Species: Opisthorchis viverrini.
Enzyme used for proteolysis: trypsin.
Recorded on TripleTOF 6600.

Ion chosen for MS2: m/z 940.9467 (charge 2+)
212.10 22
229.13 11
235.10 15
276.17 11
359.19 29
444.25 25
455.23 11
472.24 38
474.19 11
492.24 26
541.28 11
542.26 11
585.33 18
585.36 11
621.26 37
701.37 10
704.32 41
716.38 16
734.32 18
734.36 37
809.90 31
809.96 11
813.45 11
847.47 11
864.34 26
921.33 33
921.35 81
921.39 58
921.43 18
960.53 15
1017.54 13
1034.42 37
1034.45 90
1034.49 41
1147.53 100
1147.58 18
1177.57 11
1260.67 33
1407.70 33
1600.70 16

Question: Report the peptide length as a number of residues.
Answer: 16 amino acid residues.

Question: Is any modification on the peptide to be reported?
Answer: Modified: yes (carbamidomethylation on C10).

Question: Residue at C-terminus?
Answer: It is arginine (R).

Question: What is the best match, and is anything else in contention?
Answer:
#1 DFPNFLILGC(+57.02)PDSETR, almost certain

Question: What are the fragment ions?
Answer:
1147.53  y10
1034.45  y9
921.39  y8
704.32  y6
621.26  b5
734.36  b6
1407.70  y12
809.90  y14^2+
492.24  y4
864.34  y7
960.53  b8
235.10  a2
1017.54  b9
276.17  y2
1177.57  b10